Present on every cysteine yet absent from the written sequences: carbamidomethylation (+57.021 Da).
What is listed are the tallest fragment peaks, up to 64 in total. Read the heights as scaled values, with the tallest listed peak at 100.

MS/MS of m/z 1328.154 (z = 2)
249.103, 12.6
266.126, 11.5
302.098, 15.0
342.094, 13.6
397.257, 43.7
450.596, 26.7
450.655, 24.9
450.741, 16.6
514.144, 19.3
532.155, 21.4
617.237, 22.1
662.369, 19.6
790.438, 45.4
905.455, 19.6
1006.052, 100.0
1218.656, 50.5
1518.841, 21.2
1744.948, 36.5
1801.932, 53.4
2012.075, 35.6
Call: GDEDDIPLGPQSNVSLLDQHQHLK [90%]
PTMs: none
Calculated mass: 2654.2936 Da
Intensity explained: 57%
Bonds covered: 8 of 23
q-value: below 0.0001
Source protein: Probable ATP-dependent RNA helicase DDX41 (DDX41, Q9UJV9)
Residues: 72-95
Order not fixed by the main ion series: G1-E3, P7-V14, S15-L17, H20-Q21, H22-K24
Peaks accounted for: 397.257 -> y3 +HLK, 662.369 -> y5 +HQ, 790.438 -> y6 +Q, 905.455 -> y7 +D, 1218.656 -> y10 +SLL, 1006.052 -> y18 2+, 302.098 -> b3 +GDE, 532.155 -> b5 +DD, 514.144 -> b5-H2O, 266.126 -> QH internal

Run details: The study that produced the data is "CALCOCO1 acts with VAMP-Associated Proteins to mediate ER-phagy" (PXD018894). The biological source of the sample is Homo sapiens. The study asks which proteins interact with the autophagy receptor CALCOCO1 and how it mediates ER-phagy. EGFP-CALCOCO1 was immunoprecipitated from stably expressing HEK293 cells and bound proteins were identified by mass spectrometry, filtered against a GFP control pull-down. The sample: strain: Flp-In T-REx HEK293; material: cell lysate; genotype: stable expression of EGFP-CALCOCO1; treatment: bait: EGFP-CALCOCO1; extract: GFP immunoprecipitate. Proteolysis was carried out with trypsin. These are HCD spectra acquired on Q Exactive.